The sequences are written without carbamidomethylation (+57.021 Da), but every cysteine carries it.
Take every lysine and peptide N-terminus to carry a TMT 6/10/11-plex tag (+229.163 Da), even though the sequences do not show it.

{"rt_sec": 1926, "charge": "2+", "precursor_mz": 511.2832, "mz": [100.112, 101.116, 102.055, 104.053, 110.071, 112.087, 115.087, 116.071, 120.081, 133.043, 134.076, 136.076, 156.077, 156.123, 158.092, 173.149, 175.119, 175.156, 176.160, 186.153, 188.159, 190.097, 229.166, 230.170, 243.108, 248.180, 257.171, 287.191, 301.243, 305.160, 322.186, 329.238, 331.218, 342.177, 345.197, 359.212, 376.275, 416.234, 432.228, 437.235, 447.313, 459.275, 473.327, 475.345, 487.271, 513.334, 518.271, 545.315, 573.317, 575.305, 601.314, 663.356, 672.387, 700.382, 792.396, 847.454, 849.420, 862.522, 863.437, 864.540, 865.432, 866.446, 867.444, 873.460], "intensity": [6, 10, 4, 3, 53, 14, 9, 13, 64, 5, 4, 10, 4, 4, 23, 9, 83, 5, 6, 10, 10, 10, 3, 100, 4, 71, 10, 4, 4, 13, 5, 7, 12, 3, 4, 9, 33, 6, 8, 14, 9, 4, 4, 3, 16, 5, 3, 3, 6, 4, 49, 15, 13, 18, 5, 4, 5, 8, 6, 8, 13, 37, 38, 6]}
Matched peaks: y1 +R 175.119; y2 +F 322.186; y6 663.356; b1 +E 359.212; b2 +G 416.234; b3 +A 487.271; b4 +N 601.314; b5 +V 700.382; b6 +F 847.454; y1-NH3 158.092; y2-NH3 305.160; y4-NH3 518.271; a1 331.218; a3 459.275; a4 573.317; a5 672.387; int. GAN 243.108; int. GANV 342.177; imm E 102.055; imm R-NH3 112.087; imm F 120.081; cleaved tag 230.170
Possible sequences:
1. EGANVFR (very high)
Modified residues: only the fixed ones | Chemical formula: C42[13C]4H73N12[15N]O13 | Theoretical neutral mass: 1020.5555 Da | Bond coverage: 6 of 6 | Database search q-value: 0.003 | Measured neutral mass: 1020.552 Da | Residues the ladder does not order: none

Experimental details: The proteins had been digested by trypsin. MS2 spectra: HCD, acquired on Q Exactive.